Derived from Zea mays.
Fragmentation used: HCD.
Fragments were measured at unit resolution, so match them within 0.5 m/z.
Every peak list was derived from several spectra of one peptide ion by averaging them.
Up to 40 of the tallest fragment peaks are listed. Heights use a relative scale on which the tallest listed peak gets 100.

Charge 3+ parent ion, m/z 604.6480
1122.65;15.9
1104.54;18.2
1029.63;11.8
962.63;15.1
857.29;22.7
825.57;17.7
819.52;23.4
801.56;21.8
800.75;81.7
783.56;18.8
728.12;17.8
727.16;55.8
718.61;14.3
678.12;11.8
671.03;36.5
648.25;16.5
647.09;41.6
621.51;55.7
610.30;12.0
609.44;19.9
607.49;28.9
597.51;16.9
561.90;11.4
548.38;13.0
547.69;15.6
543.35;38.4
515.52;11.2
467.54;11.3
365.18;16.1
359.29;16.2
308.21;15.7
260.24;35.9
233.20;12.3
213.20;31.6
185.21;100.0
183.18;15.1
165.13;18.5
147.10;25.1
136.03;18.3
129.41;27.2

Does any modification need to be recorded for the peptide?
Yes, it bears carbamidomethylation on C4 and carbamidomethylation on C7.

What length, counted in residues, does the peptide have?
15 amino acid residues.

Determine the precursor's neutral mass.
The value is 1810.922 Da, the product of (m/z − 1.00728) and 3.

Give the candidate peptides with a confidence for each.
VLFC(cam)GLC(cam)HTDLHVIK (0.99)

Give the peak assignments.
* 147.10 = y1
* 260.24 = y2
* 359.29 = y3
* 609.44 = y5
* 825.57 = y7
* 962.63 = y8
* 1122.65 = y9
* 561.90 = y9²⁺
* 647.09 = y11²⁺
* 727.16 = y12²⁺
* 800.75 = y13²⁺
* 857.29 = y14²⁺
* 213.20 = b2
* 1104.54 = y9-H2O
* 185.21 = a2
* 718.61 = b12-H2O²⁺ or y12-NH3²⁺